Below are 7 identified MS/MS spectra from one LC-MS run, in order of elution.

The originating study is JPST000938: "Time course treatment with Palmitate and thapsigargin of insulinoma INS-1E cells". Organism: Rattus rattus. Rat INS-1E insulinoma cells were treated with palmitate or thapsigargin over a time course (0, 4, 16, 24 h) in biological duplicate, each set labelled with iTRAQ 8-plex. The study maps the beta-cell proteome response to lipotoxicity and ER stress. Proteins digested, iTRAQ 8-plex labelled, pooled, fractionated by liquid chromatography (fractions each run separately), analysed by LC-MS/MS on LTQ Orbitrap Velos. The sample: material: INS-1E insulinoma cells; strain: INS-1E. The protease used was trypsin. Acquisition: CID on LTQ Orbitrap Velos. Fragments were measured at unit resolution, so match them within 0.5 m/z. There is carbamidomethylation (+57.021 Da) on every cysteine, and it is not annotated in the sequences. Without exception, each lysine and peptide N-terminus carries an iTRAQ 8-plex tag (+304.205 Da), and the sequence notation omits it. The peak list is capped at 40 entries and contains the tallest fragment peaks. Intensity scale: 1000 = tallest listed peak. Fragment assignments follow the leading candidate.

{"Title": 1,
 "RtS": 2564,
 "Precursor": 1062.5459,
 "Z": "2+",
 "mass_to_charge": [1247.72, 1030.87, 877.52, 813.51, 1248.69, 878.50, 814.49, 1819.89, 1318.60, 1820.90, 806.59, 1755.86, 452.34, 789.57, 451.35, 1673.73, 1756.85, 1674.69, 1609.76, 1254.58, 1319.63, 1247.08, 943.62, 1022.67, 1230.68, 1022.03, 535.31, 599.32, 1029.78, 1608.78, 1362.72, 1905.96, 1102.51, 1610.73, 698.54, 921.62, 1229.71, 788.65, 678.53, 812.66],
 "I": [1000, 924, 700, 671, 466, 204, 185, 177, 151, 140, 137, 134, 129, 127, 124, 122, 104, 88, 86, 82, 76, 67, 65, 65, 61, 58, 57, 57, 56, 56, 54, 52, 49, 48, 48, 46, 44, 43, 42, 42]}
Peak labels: y_1 at 451.35; y_3 at 678.53; y_4 at 806.59; y_5 at 921.62; y_6 at 1022.67; y_8 at 1247.72; y_9 at 1362.72; b_1 at 452.34; b_2 at 599.32; b_4 at 877.52; b_6 at 1102.51; b_8 at 1318.60; b_11 at 1673.73; y_4-H2O at 788.65; y_4-NH3 at 789.57; y_8-H2O at 1229.71; y_8-NH3 at 1230.68; b_4 13C at 878.50; y_8 13C at 1248.69; b_8 13C at 1319.63; b_11 13C at 1674.69
Suggested sequence: FM[+15.9949]YDPQTDQNIK
Confidence in the match: 99%
Modifications: oxidation on M2 | Formula: C80[13C]14H146N22[15N]2O29S | Precursor mass error: -2.2 ppm | Backbone bonds with an ion: 9 of 11 | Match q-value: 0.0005

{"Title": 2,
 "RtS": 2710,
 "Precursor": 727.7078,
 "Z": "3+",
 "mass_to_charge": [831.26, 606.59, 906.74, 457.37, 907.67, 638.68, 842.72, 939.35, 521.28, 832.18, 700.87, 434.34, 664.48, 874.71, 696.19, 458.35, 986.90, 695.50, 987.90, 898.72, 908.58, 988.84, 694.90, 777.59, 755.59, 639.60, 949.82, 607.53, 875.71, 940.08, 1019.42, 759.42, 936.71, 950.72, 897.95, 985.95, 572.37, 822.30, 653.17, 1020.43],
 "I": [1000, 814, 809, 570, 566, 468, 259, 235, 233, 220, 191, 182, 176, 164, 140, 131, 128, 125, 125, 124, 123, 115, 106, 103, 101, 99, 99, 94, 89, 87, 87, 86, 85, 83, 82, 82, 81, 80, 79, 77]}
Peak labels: y_5 at 521.28; y_11++ at 638.68; y_15++ at 874.71; b_1 at 434.34; b_3 at 664.48; b_4 at 777.59; b_5 at 906.74; b_8++ at 653.17; b_11++ at 831.26; b_13++ at 940.08; b_11-H2O++ at 822.30; b_5 13C at 907.67
Suggested sequence: ETELELREQLDM[+15.9949]AGAR
Confidence in the match: 99%
Modifications: oxidation on M12 | Formula: C83[13C]7H153N26[15N]O33S | Precursor mass error: -1.6 ppm | Backbone bonds with an ion: 7 of 15 | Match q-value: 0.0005

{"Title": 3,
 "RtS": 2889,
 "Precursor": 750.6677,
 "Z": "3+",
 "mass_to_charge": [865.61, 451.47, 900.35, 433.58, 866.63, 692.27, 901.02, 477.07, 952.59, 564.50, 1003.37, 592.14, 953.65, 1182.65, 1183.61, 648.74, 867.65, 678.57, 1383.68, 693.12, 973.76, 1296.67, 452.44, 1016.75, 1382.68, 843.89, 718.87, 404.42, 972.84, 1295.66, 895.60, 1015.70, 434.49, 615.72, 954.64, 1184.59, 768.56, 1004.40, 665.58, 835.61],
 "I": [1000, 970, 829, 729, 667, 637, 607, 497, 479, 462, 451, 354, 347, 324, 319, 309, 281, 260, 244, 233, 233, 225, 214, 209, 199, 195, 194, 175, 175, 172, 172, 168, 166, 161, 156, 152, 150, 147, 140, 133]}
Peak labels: y_1 at 451.47; b_5 at 865.61; b_6 at 952.59; b_8 at 1182.65; b_8++ at 592.14; b_13++ at 900.35; y_1 13C at 452.44; b_5 13C at 866.63; b_6 13C at 953.65
Suggested sequence: QSSEESDDEDDEEK
Confidence in the match: 90%
Modifications: only the fixed ones | Formula: C75[13C]14H140N22[15N]2O43 | Precursor mass error: -4.6 ppm | Backbone bonds with an ion: 4 of 13 | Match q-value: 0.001

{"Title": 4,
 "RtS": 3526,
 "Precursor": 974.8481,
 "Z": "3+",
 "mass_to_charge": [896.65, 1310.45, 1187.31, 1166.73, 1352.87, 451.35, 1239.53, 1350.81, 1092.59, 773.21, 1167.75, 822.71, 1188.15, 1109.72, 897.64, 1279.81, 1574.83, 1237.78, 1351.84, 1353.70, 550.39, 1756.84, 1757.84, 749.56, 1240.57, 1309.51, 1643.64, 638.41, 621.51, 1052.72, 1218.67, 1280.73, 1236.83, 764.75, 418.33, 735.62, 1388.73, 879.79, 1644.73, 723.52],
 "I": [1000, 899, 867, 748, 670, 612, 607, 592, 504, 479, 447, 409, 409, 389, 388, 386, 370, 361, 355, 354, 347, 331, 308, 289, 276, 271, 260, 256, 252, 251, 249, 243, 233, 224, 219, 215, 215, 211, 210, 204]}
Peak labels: y_1 at 451.35; y_2 at 550.39; y_3 at 621.51; y_4 at 749.56; y_5 at 896.65; y_7 at 1052.72; y_8 at 1109.72; y_9 at 1166.73; y_10 at 1279.81; b_1 at 418.33; b_8 at 1092.59; b_9 at 1239.53; b_12++ at 773.21; b_13++ at 822.71; b_14 at 1756.84; b_21++ at 1187.31; b_22++ at 1236.83; b_11-H2O++ at 735.62; y_5 13C at 897.64; y_9 13C at 1167.75; b_9 13C at 1240.57; y_10 13C at 1280.73; b_14 13C at 1757.84
Suggested sequence: IVDDCGGAFTM[+15.9949]GVIGGGVFQAVK
Confidence in the match: 99%
Modifications: oxidation on M11 | Formula: C115[13C]14H208N32[15N]2O38S2 | Precursor mass error: -0.5 ppm | Backbone bonds with an ion: 13 of 22 | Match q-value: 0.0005

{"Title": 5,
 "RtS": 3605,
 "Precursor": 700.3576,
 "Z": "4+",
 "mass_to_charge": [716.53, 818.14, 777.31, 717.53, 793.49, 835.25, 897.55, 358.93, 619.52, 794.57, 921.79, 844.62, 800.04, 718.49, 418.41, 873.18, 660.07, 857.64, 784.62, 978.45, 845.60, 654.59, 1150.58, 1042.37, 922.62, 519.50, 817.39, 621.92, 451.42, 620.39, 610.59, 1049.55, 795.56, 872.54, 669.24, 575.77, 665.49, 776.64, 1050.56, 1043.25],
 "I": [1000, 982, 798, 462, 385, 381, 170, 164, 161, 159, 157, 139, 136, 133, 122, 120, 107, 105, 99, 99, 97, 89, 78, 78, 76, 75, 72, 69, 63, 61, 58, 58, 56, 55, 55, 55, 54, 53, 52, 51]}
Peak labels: y_5 at 619.52; y_6 at 716.53; y_6++ at 358.93; y_7 at 844.62; b_1 at 418.41; b_3 at 665.49; b_4 at 793.49; b_7 at 1150.58; b_12++ at 857.64; b_13++ at 921.79; b_14++ at 978.45; b_15++ at 1042.37; y_5 13C at 620.39; y_6 13C at 717.53; b_4 13C at 794.57; y_7 13C at 845.60
Suggested sequence: LSCQPM[+15.9949]LSVDDFQLQPPVTFR
Confidence in the match: 90%
Modifications: oxidation on M6 | Formula: C117[13C]7H196N31[15N]O37S2 | Precursor mass error: -2.6 ppm | Backbone bonds with an ion: 9 of 20 | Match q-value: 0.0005

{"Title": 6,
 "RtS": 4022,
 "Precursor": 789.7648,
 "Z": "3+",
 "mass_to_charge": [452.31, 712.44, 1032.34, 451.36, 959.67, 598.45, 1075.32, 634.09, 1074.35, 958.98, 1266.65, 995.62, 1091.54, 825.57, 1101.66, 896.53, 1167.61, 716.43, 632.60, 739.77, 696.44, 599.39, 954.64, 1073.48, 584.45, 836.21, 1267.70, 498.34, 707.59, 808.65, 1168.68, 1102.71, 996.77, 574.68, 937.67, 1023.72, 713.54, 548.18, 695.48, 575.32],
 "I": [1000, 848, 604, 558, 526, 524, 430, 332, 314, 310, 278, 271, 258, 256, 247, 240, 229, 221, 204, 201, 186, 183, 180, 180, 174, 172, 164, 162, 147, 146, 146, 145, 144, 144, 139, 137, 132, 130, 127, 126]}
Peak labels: y_1 at 451.36; y_2 at 598.45; y_3 at 712.44; y_4 at 825.57; y_5 at 954.64; y_6 at 1101.66; b_1 at 452.31; b_3 at 696.44; b_5 at 896.53; b_6 at 995.62; b_6++ at 498.34; b_8 at 1167.61; b_8++ at 584.45; b_9 at 1266.65; b_9++ at 634.09; b_10++ at 707.59; y_3-NH3 at 695.48; y_5-NH3 at 937.67; b_8-H2O++ at 575.32; b_14++ or y_14++ at 958.98; y_2 13C at 599.39; y_3 13C at 713.54; b_6 13C at 996.77; y_6 13C at 1102.71; b_8 13C at 1168.68; b_9 13C at 1267.70
Suggested sequence: M[+15.9949]PFSLVGDVFELNFK
Confidence in the match: 99%
Modifications: oxidation on M1 | Formula: C97[13C]14H171N23[15N]2O29S | Precursor mass error: -3.4 ppm | Backbone bonds with an ion: 11 of 14 | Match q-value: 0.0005

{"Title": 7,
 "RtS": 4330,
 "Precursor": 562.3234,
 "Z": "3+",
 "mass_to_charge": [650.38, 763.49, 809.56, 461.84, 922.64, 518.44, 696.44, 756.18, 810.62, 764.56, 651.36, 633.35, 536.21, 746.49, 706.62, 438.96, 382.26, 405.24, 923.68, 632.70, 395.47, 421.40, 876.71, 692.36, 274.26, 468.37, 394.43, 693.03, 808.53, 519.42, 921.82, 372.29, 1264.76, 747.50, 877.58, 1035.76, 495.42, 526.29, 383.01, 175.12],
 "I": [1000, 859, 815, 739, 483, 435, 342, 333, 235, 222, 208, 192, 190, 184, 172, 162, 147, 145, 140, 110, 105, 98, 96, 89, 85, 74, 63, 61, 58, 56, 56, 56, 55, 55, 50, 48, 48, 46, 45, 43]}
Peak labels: y_1 at 175.12; y_2 at 274.26; y_3 at 421.40; y_4 at 536.21; y_5 at 650.38; y_6 at 763.49; y_6++ at 382.26; y_7 at 876.71; y_7++ at 438.96; y_8++ at 495.42; b_1 at 468.37; b_3 at 696.44; b_4 at 809.56; b_4++ at 405.24; b_5 at 922.64; b_5++ at 461.84; b_6 at 1035.76; b_6++ at 518.44; b_8 at 1264.76; b_8++ at 632.70; b_9++ at 706.62; b_10++ at 756.18; y_6-NH3 at 746.49; y_5 13C at 651.36; y_6-NH3 13C at 747.50; y_6 13C at 764.56; b_4 13C at 810.62; y_7 13C at 877.58; b_5 13C at 923.68
Suggested sequence: YLDLILNDFVR
Confidence in the match: 99%
Modifications: only the fixed ones | Formula: C72[13C]7H125N18[15N]O21 | Precursor mass error: -1.1 ppm | Backbone bonds with an ion: 9 of 10 | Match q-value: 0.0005